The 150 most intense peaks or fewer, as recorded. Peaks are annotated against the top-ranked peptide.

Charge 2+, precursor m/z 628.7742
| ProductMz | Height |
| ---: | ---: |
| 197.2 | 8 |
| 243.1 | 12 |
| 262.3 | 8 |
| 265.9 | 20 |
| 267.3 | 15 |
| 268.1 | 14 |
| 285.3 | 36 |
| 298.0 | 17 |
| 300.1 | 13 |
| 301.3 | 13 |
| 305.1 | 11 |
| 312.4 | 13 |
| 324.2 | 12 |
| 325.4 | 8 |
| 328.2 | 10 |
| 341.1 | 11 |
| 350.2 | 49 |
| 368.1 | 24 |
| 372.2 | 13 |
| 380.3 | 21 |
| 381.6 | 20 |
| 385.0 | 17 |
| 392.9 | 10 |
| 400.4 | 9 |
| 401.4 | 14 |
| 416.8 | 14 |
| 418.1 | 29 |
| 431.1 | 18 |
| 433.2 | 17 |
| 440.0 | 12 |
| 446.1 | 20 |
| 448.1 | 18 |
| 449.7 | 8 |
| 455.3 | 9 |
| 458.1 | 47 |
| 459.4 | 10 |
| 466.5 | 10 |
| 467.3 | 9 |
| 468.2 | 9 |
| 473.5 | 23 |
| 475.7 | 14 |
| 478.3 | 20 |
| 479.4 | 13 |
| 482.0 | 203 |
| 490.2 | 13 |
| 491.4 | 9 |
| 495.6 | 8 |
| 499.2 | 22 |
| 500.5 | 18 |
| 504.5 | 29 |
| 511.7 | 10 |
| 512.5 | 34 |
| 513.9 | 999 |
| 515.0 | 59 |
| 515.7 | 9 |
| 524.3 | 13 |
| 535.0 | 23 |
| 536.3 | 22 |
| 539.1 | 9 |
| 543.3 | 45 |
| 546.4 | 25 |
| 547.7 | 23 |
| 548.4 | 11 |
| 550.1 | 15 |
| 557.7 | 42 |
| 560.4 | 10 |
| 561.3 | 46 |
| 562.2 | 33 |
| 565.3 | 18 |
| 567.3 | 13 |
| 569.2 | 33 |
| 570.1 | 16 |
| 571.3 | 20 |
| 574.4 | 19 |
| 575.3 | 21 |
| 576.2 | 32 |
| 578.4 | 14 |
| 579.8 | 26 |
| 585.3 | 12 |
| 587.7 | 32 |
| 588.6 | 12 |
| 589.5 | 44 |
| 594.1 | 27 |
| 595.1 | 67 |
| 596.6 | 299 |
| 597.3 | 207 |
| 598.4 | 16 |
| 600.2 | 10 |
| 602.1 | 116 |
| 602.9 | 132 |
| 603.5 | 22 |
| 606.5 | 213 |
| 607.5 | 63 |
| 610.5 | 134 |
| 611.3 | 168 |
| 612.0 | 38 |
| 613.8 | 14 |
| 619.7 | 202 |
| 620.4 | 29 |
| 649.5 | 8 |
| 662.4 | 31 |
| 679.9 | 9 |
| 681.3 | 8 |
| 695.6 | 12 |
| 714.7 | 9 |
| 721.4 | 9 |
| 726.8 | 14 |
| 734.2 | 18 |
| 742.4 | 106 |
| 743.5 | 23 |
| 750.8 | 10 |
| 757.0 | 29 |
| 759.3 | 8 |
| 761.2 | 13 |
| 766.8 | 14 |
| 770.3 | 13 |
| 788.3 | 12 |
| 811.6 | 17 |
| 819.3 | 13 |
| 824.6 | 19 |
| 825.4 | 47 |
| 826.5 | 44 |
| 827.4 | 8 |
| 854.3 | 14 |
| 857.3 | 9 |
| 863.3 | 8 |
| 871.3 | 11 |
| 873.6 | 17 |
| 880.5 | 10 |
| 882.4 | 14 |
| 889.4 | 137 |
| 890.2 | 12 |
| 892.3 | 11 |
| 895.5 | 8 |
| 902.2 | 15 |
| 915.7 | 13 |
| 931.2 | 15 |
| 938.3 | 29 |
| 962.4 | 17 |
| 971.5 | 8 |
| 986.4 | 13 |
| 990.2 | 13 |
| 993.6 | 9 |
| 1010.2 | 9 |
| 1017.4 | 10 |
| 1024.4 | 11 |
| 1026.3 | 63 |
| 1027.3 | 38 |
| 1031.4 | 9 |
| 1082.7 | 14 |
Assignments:
ion	m/z
y_8++	513.9
p-H2O++	619.7
y_7	889.4
y_6	742.4
y_5	595.1
y_8	1026.3
y_8 isotope	1027.3
b_7	938.3
b_3	368.1
y_6 isotope	743.5
y_7 isotope	890.2
Peptide call: TEHM[Oxidation]FFEGSR (99%)
PTMs: oxidation on M4 | Elemental formula: C54H77N15O18S | Theoretical neutral mass: 1255.5292 Da | Backbone bonds with an ion: 5 of 9 | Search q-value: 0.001 | Protein match: Pyruvate, phosphate dikinase (Tb11.02.4150, Q385E1) | Residues: 588-597 | Protein's organism: Trypanosoma brucei

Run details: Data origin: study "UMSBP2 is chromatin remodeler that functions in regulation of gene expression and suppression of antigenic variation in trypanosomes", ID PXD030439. Organism(s): Trypanosoma brucei. Cell lysate passed over TbUMSBP2 affinity column; high-salt eluates separated by SDS-PAGE, bands excised and trypsin-digested; peptides analysed by LC-MS/MS on LTQ Orbitrap. Recorded for this sample: material: cell lysate; treatment: affinity pull-down with TbUMSBP2 bait; extract: high-salt eluate, SDS-PAGE gel band, tryptic digest. Protein cleavage by trypsin. Instrument: LTQ Orbitrap (fragmentation by CID). Fragment masses are of low resolution, good to about 0.5 m/z.